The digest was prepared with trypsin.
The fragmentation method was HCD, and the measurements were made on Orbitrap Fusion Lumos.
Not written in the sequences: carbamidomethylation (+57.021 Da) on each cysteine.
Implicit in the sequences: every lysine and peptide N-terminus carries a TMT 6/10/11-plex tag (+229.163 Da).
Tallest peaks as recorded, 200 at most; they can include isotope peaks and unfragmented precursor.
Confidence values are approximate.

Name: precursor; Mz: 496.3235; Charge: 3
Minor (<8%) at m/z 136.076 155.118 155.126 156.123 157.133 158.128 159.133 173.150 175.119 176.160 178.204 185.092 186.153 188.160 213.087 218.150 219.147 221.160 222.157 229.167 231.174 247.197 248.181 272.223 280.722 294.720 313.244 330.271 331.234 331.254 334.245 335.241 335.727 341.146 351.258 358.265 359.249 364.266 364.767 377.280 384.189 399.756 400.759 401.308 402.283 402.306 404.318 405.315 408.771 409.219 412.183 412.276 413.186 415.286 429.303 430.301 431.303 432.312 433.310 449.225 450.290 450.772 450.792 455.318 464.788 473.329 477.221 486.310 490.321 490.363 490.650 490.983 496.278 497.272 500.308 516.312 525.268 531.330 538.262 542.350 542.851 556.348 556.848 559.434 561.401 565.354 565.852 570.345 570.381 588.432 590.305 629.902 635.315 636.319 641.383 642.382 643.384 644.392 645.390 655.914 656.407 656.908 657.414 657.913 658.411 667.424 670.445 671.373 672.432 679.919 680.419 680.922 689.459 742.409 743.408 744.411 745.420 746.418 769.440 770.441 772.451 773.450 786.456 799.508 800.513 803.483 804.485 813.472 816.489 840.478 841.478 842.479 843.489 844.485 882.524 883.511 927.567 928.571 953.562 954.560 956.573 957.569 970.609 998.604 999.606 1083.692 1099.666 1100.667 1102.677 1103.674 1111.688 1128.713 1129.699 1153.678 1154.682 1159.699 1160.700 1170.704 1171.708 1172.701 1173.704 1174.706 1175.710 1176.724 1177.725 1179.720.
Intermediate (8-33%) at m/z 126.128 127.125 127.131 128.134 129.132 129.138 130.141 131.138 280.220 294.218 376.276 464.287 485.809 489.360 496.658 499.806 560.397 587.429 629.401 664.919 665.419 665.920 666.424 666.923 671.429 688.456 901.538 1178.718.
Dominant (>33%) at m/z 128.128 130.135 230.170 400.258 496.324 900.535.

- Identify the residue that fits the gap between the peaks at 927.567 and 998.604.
  Difference 71.037, in line with alanine (A) (residue mass 71.037).

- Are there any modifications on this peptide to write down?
  No reportable modification.

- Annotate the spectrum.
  {"376.276": "y1", "489.360": "y2", "560.397": "y3", "688.456": "y4", "803.483": "y5", "900.535": "y6", "450.772": "y6(2+)", "587.429": "b1", "294.218": "b1(2+)", "799.508": "b3", "400.258": "b3(2+)", "927.567": "b4", "464.287": "b4(2+)", "998.604": "b5", "499.806": "b5(2+)", "1111.688": "b6", "556.348": "b6(2+)", "358.265": "y1-H2O", "359.249": "y1-NH3", "670.445": "y4-H2O", "671.429": "y4-NH3", "786.456": "y5-NH3", "882.524": "y6-H2O", "883.511": "y6-NH3", "559.434": "a1", "970.609": "a5", "1083.692": "a6", "490.321": "precursor-H2O(3+)", "490.650": "precursor-NH3(3+)", "496.324": "precursor(3+)", "185.092": "internal-PD-CO", "213.087": "internal-PD", "341.146": "internal-PDQ", "412.183": "internal-PDQA", "525.268": "internal-PDQAI", "230.170": "whole tag", "126.128": "tag reporter", "127.125": "tag reporter", "127.131": "tag reporter", "128.128": "tag reporter", "128.134": "tag reporter", "129.132": "tag reporter", "129.138": "tag reporter", "130.135": "tag reporter", "130.141": "tag reporter", "131.138": "tag reporter", "231.174": "whole tag iso1", "294.720": "b1(2+) iso1", "377.280": "y1 iso1", "400.759": "b3(2+) iso1", "413.186": "internal-PDQA iso1", "464.788": "b4(2+) iso1", "490.363": "y2 iso1", "490.983": "precursor-NH3(3+) iso1", "496.658": "precursor(3+) iso1", "500.308": "b5(2+) iso1", "556.848": "b6(2+) iso1", "561.401": "y3 iso1", "588.432": "b1 iso1", "672.432": "y4-NH3 iso1", "689.459": "y4 iso1", "800.513": "b3 iso1", "804.485": "y5 iso1", "901.538": "y6 iso1", "928.571": "b4 iso1", "999.606": "b5 iso1"}

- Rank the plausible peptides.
  1. KPDQAIK [99%]

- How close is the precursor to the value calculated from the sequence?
  The calculated m/z equals 496.3235; accordingly, the error equals -0.1 ppm.

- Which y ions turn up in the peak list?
  y1, y2, y3, y4, y5 and y6.

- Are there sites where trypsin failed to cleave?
  There are none.